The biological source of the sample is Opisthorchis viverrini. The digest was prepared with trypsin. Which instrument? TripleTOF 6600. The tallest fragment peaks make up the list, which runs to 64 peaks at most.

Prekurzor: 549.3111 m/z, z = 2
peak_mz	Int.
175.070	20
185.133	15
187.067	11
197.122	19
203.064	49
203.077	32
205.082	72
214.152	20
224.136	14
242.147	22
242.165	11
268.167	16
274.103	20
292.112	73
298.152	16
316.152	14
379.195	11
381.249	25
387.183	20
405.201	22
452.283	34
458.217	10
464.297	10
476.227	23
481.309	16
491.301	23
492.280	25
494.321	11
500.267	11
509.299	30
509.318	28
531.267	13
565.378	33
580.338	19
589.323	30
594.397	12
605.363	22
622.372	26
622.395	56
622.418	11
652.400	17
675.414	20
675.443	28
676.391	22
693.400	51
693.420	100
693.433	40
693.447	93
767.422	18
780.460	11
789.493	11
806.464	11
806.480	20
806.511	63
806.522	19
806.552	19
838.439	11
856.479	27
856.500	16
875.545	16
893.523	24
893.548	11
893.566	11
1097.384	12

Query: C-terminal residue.
The residue is alanine (A).

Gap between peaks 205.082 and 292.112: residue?
Here the gap is 87.030, a match for serine (S) with its residue mass of 87.032.

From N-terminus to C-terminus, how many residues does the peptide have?
Length: 11 residues.

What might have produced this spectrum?
QLPGILALSDA (99%)

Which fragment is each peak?
mz,ion
205.082,y2
214.152,a2
224.136,b2-H2O
242.147,b2
268.167,internal-LPG
274.103,y3-H2O
292.112,y3
316.152,internal-LSD
379.195,b4-NH3
381.249,internal-LPGI
387.183,y4-H2O
405.201,y4
458.217,y5-H2O
476.227,y5
491.301,b5-H2O
492.280,b5-NH3
509.299,b5
589.323,y6
594.397,a6
605.363,b6-NH3
622.395,b6
675.414,b7-H2O
676.391,b7-NH3
693.433,b7
789.493,b8-NH3
806.511,b8
856.479,y9
875.545,b9-H2O
893.548,b9

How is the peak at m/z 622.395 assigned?
The signal at m/z 622.395 is annotated b6: the first 6 residues (QLPGIL), charge 1+.